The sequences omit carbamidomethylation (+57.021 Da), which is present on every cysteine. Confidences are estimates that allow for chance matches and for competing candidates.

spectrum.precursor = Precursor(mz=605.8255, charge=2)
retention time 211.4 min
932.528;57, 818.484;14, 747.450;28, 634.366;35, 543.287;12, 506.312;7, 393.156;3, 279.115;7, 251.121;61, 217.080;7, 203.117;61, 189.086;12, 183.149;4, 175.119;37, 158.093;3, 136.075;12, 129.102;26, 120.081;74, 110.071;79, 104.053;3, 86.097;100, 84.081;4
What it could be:
#1 FMNALQLFAR (high)
Mods: none
Elemental formula: C56H87N15O13S
Theoretical neutral mass: 1209.6328 Da
Share of listed intensity explained: 66%
Cleavages seen: 6 of 9
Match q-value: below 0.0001
From protein: L-methionine gamma-lyase (mdeA, Q88NA4)
Position in protein: 328-337
Taxon: Pseudomonas putida
Explained peaks: [(86.097, "Imm-L/I"), (104.053, "Imm-M"), (120.081, "Imm-F"), (158.093, "y1-17"), (175.119, "y1"), (251.121, "a2"), (279.115, "b2"), (393.156, "b3"), (506.312, "y4"), (634.366, "y5"), (747.450, "y6"), (818.484, "y7"), (932.528, "y8")]

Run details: Taxon: Pseudomonas putida KT2440. Protein cleavage by trypsin. The mass spectrometer used for acquisition was LTQ Orbitrap XL.